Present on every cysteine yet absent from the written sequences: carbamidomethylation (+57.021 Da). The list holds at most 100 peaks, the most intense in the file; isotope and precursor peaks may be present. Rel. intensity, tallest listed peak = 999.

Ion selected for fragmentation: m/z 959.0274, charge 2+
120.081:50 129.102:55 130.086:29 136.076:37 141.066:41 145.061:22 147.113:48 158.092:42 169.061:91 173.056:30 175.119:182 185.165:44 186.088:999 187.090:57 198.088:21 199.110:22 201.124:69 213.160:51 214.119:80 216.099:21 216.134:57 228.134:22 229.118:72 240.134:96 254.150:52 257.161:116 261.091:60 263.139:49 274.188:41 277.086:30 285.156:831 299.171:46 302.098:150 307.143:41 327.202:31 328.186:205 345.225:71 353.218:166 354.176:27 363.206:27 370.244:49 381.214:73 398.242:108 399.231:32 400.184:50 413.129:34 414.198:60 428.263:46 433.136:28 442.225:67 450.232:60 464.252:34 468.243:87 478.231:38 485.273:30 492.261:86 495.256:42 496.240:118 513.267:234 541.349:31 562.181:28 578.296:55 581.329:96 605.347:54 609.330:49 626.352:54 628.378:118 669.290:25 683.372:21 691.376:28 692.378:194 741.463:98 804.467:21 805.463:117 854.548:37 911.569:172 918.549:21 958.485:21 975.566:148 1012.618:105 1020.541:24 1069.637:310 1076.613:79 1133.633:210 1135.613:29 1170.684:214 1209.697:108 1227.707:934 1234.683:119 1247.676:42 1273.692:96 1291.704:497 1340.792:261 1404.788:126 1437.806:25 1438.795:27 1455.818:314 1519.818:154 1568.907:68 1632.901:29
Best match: ANVLDIGTGTGLLSIM[+15.9949]AVR
Posterior probability: 99%
Chemical formula: C82H145N23O27S
Theoretical neutral mass: 1916.0401 Da
Precursor error: +0.1 ppm
Backbone bonds with an ion: 17 of 18
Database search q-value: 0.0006
Measured neutral mass: 1916.040 Da
Stretches of unproven order: A1-N2
Explained peaks:
mz,ion
158.092,a2
169.061,b2-17
175.119,y1
185.165,int VL-28
186.088,b2
187.090,b2 isotope
198.088,int GTG-18
201.124,int LS
213.160,int VL
214.119,int NV
216.099,int GTG
229.118,int LD
257.161,a3
274.188,y2
285.156,b3
327.202,int NVL
328.186,int VLD
345.225,y3
370.244,a4
381.214,b4-17
398.242,b4
428.263,y4-64
485.273,a5
492.261,y4
495.256,b5-18
496.240,b5-17
513.267,b5
541.349,y5-64
605.347,y5
609.330,b6-17
626.352,b6
628.378,y6-64
683.372,b7
692.378,y6
741.463,y7-64
805.463,y7
854.548,y8-64
911.569,y9-64
918.549,y8
975.566,y9
1012.618,y10-64
1069.637,y11-64
1076.613,y10
1133.633,y11
1170.684,y12-64
1227.707,y13-64
1234.683,y12
1273.692,y13-18
1291.704,y13
1340.792,y14-64
1404.788,y14
1455.818,y15-64
1519.818,y15
1568.907,y16-64
1632.901,y16

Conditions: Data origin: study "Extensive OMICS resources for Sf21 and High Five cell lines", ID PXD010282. Species in the dataset: Spodoptera frugiperda and Trichoplusia ni. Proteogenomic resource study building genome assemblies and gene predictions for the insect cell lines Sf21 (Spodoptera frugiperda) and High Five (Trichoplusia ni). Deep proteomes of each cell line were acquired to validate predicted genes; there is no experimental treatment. Experimental condition: strain: Sf21; material: cells; extract: tryptic peptides, high pH reversed-phase prefractionated; method: MaxQuant Andromeda peak list, HCD FTMS. The proteins had been digested by trypsin. The peak lists were processed by MaxQuant, which moves fragments of known charge to their 1+ m/z.